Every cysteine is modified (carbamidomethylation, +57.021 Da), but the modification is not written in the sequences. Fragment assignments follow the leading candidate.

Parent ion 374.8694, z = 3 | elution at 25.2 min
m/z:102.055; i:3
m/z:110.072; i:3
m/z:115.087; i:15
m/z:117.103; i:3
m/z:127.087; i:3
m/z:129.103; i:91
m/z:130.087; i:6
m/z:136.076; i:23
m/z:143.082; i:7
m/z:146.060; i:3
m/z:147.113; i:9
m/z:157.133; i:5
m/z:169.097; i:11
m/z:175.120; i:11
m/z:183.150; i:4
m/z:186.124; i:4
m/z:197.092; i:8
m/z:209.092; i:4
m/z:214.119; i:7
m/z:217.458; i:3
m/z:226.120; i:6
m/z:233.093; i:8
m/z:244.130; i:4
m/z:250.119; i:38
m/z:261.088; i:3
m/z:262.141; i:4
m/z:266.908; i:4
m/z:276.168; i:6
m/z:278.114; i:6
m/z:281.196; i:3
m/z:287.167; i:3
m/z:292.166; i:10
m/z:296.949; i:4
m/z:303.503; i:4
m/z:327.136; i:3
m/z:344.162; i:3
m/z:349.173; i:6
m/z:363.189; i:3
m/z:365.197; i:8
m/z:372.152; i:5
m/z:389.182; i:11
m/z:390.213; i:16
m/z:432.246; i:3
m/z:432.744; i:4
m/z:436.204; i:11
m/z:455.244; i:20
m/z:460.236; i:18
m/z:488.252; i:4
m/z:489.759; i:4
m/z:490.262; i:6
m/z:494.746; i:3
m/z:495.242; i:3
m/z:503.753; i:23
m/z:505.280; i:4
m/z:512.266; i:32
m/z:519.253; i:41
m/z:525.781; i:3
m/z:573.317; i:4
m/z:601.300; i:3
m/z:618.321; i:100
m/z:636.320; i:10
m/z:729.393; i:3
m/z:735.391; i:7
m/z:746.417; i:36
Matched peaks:
- 175.12: y(1) +R
- 276.17: y(2) +T
- 390.21: y(3) +N
- 519.25: y(4) +E
- 618.32: y(5) +V
- 746.42: y(6) +K
- 455.24: y(7) 2+ +Y
- 512.27: y(8) 2+ +N
- 214.12: b(2) +VN
- 505.28: b(4) +YK
- 601.30: y(5)-NH3
- 729.39: y(6)-NH3
- 365.20: y(6)-NH3 2+
- 503.75: y(8)-NH3 2+
- 197.09: b(2)-NH3
- 488.25: b(4)-NH3
- 186.12: a(2)
- 250.12: internal NY-CO
- 278.11: internal NY
- 292.17: internal YK
- 102.06: immonium E
- 136.08: immonium Y
Proposed sequence: VNYKVENTR
Reliability: 99%
PTMs: none | Molecular formula: C48H79N15O16 | Calculated mass: 1121.5829 Da | Precursor error: +3.1 ppm | Intensity explained: 56% | Cleavages seen: 8 of 8 | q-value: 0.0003 | Protein match: DNA-directed RNA polymerase subunit alpha (rpoA, A0ABT6TAV5) | Precursor neutral mass: 1121.586 Da | Residues the ladder does not order: none

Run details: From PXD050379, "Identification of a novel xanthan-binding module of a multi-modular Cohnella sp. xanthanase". Organism of origin: Cohnella sp. Digestion of the proteins employed trypsin. Which instrument and fragmentation? Q Exactive HF and HCD.